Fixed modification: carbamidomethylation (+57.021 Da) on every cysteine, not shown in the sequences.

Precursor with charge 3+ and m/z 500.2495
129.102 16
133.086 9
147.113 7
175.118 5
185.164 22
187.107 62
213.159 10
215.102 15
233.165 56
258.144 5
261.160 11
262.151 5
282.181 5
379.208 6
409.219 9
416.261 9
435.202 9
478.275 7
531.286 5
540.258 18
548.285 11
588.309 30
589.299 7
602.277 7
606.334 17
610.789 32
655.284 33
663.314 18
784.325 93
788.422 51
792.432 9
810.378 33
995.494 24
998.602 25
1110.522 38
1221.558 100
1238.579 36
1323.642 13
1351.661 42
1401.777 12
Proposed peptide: FLQDGKFDLCQK (prob. 0.99)
Chemical formula: C67H103N17O20S
Backbone bonds with an ion: 9 of 11
Measured neutral mass: 1497.727 Da
Peaks accounted for: y1-H2O = 129.10, y1 = 147.11, a2 = 233.17, y2-NH3 = 258.14, b2 = 261.16, y3 = 435.20, y4 = 548.29, y10-H2O(2+) = 610.79, y5 = 663.31, y6 = 810.38, y8 = 995.49, y9 = 1110.52, y10-NH3 = 1221.56, y10 = 1238.58, y11 = 1351.66

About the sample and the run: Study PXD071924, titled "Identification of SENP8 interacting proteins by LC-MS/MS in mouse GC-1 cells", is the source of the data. Sample from Mus musculus. Sample details: strain: GC-1 spermatogonial cell line; material: cell lysate; extract: anti-Flag immunoprecipitation, in-gel digest. Proteolytic enzyme: trypsin. Acquired on Orbitrap Fusion Lumos. Fragment peaks have been charge-reduced to 1+ wherever their charge could be determined.